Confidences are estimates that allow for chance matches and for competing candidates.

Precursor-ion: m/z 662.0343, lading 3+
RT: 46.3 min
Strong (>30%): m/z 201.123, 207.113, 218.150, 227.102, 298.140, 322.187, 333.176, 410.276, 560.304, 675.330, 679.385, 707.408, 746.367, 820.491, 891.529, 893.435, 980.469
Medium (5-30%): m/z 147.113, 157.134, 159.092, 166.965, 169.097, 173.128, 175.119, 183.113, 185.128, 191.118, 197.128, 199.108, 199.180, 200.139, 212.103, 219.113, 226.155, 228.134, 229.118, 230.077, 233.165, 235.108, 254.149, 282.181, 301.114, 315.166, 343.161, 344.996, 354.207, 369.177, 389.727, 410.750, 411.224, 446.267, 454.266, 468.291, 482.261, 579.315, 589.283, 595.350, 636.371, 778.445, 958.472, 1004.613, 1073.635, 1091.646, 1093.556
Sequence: KPALPEALALSFADNIDAK
Conf.: 99%
Chemical formula: C90H146N22O28
Calculated monoisotopic mass: 1983.0677 Da
Mass error: +6.7 ppm
Share of listed intensity explained: 81%
Cleavages seen: 14 of 18
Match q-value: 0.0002
Precursor neutral mass: 1983.081 Da
Fragment assignments: y(1) (147.113), internal AL-CO (157.134), internal PA (169.097), internal AL (185.128), internal FA-CO (191.118), b(4)-NH3²⁺ (197.128), internal PE-CO (199.108), y(2)-H2O (200.139), y(2)-NH3 (201.123), internal SF-CO (207.113), y(2) (218.150), internal FA (219.113), b(2) (226.155), internal PE (227.102), internal NI (228.134), internal ID (229.118), internal DN (230.077), internal SF (235.108), internal PAL (282.181), internal PEA (298.140), internal ADN (301.114), y(3)-H2O (315.166), y(3) (333.176), internal DNI (343.161), b(7)²⁺ (354.207), b(4) (410.276), b(8)²⁺ (410.750), internal ALPE (411.224), internal PEALA (482.261), y(5) (560.304), internal PALPEA (579.315), b(6) (636.371), y(6) (675.330), b(7) (707.408), y(7) (746.367), b(8) (820.491), b(9) (891.529), y(8) (893.435), y(9) (980.469), b(10) (1004.613), b(11)-H2O (1073.635), b(11) (1091.646), y(10) (1093.556)

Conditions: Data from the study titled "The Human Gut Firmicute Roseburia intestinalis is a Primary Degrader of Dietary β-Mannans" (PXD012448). The material is from Roseburia intestinalis L1-82. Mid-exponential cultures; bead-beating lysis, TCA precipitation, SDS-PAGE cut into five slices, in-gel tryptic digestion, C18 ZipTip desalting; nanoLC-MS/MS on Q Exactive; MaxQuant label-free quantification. Experimental condition: strain: L1-82; genome: PRJNA30005; medium: YCFA with 0.5% acetylated galactoglucomannan; time: mid-exponential phase. The enzyme used for digestion was trypsin. The instrument in this experiment was Q Exactive; ions were fragmented by HCD.